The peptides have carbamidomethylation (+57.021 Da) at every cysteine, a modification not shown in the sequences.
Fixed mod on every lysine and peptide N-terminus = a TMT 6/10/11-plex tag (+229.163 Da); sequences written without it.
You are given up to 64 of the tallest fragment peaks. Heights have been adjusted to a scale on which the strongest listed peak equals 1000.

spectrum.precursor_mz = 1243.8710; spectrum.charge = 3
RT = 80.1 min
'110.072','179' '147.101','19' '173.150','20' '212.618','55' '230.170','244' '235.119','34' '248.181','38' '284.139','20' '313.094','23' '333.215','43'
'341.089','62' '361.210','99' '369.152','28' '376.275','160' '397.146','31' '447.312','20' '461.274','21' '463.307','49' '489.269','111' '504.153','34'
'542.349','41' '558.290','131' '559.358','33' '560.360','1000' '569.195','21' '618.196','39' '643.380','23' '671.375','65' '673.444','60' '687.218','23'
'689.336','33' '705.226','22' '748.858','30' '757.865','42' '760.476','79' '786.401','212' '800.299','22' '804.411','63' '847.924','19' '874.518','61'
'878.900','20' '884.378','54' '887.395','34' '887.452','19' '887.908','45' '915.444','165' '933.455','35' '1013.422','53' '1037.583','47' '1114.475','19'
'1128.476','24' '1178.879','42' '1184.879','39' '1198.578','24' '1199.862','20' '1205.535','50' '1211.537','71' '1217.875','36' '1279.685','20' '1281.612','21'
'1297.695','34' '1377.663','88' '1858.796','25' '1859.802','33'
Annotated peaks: 560.360 (y(3)); 230.170 (cleaved tag); 786.401 (b(5)-H3PO4); 110.072 (imm(H)); 915.444 (b(6)-H3PO4); 376.275 (y(1)); 558.290 (b(3)-H3PO4); 489.269 (b(2)); 361.210 (b(1)); 1377.663 (y(9)); 760.476 (y(5)); 671.375 (b(4)-H3PO4); 341.089 (int. PY[Phospho]); 874.518 (y(6)); 673.444 (y(4)); 884.378 (b(5)); 1013.422 (b(6)); 463.307 (y(2)); 1037.583 (y(7)); 333.215 (a(1)); 757.865 (y(10)(2+)); 542.349 (y(3)-H2O); 618.196 (int. PY[Phospho]YN); 235.119 (int. HP); 504.153 (int. PY[Phospho]Y); 1859.802 (b(14)-H3PO4+i); 689.336 (y(9)(2+)); 397.146 (int. GSDH); 748.858 (y(10)-H2O(2+)); 1858.796 (b(14)-H3PO4); 1198.578 (b(8)-H3PO4); 313.094 (int. PY[Phospho]-CO); 705.226 (int. PY[Phospho]YNS); 461.274 (a(2)); 284.139 (int. PW); 878.900 (y(13)-NH3(2+))
Top hit: MQS[Phospho]LDEPWTEEEGDGSDHPY[Phospho]YNSIPSK, very likely
Modifications: phosphorylation on S3 and phosphorylation on Y20; Precursor mass error: +6.4 ppm; Bonds covered: 13 of 26; Organism: Homo sapiens; Precursor neutral mass: 3728.591 Da

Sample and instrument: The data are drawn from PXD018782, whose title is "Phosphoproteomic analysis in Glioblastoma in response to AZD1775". The specimen is from Homo sapiens. Sample conditions: strain: patient-derived xenograft line GBM84; material: glioblastoma xenograft tumour tissue; health: glioblastoma; method: TMT10plex labelling. The enzyme used for digestion was trypsin. MS/MS fragmentation: HCD.